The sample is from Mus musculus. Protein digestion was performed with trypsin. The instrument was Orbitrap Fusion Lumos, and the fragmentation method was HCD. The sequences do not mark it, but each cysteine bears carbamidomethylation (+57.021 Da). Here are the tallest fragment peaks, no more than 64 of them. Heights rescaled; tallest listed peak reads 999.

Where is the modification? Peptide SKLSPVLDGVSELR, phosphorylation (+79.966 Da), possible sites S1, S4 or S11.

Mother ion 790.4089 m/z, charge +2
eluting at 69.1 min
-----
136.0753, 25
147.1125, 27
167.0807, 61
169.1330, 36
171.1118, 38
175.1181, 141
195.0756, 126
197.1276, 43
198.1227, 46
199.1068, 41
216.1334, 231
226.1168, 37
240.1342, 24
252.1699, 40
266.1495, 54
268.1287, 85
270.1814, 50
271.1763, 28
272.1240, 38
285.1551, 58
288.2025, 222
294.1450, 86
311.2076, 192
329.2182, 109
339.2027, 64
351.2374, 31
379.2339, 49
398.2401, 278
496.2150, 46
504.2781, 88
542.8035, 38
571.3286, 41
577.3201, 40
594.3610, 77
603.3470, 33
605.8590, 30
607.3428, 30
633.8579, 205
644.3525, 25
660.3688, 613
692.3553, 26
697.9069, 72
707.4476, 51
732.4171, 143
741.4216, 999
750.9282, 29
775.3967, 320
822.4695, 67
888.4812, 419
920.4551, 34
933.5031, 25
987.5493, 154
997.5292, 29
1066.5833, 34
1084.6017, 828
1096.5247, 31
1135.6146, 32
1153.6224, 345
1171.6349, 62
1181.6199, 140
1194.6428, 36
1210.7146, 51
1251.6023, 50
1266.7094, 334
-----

The peptide is SKLS(+79.97)PVLDGVSELR, with the modification on S4. Looking at b2 at 216.1334, b3 at 329.2182 and y11 at 1251.6023, the match is with S4, not with S1. A modification at S4 accounts for y6 at 660.3688, y8 at 888.4812 and y10 at 1084.6017, whereas one at S11 does not.

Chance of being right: 0.99
Annotated peaks: internal PV-CO 169.1330, y1 175.1181, internal PV 197.1276, b2-H2O 198.1227, b2-NH3 199.1068, b2 216.1334, y2-NH3 271.1763, internal DGV 272.1240, y2 288.2025, b3-H2O 311.2076, b3 329.2182, b4-H3PO4 398.2401, b4 496.2150, y4 504.2781, y10++ 542.8035, y11-H3PO4++ 577.3201, b6-H3PO4 594.3610, y5 603.3470, y12-H3PO4++ 633.8579, y6 660.3688, y13-H3PO4++ 697.9069, b7-H3PO4 707.4476, parent-H3PO4++ 741.4216, y7 775.3967, b8-H3PO4 822.4695, y8 888.4812, b8 920.4551, y9 987.5493, y10-H2O 1066.5833, y10 1084.6017, y11-H3PO4 1153.6224, b12-H3PO4 1194.6428, y11 1251.6023, y12-H3PO4 1266.7094